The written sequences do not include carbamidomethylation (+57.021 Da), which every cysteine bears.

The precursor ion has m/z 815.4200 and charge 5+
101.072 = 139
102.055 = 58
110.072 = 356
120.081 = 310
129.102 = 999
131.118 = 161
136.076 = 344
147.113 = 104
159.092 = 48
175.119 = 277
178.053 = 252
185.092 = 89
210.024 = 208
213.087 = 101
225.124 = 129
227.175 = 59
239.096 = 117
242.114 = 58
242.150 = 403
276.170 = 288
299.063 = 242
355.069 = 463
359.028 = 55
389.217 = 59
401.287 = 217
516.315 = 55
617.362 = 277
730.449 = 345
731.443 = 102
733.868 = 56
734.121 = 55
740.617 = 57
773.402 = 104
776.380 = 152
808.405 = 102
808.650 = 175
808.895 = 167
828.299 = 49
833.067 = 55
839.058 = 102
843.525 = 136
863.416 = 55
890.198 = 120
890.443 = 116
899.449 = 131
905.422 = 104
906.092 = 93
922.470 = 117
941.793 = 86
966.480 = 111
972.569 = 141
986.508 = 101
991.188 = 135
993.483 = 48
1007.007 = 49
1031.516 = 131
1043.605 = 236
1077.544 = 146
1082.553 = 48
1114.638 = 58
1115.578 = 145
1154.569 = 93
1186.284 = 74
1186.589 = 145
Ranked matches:
1. IQFKPDDGTTPERIAQITGPPDRCQHAAEIITDLLR (90%)
Modified residues: only the fixed ones
Explained intensity: 41%
Protein match: Far upstream element-binding protein 1 (FUBP1, Q96AE4)
Protein positions: 309-344
Neutral mass: 4072.064 Da
Order taken from the database: I1-Q2, P5-D6, D7-Q16, I17-T18, G19-H26
Marked peaks:
ion	m/z
b2	242.150
immonium H	110.072
y6	730.449
immonium F	120.081
y5	617.362
y1	175.119
y9	1043.605
y3	401.287
b29+++	1077.544
b32+++	1186.589
y30+++	1115.578
y8	972.569
immonium Q	101.072
y7	843.525
b16++	899.449
y18++	1031.516
b2-NH3	225.124
b16-H2O++	890.443
y32+++	1186.284
b3	389.217
immonium E	102.055
y10	1114.638
y4	516.315

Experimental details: Sampled organism(s): Homo sapiens. Sample conditions: material: peripheral blood mononuclear cells; treatment: inflammatory stimulation; extract: cytoplasmic protein fraction; method: Q Exactive, shotgun LC-MS/MS. Protease used: trypsin. The data were collected using HCD fragmentation.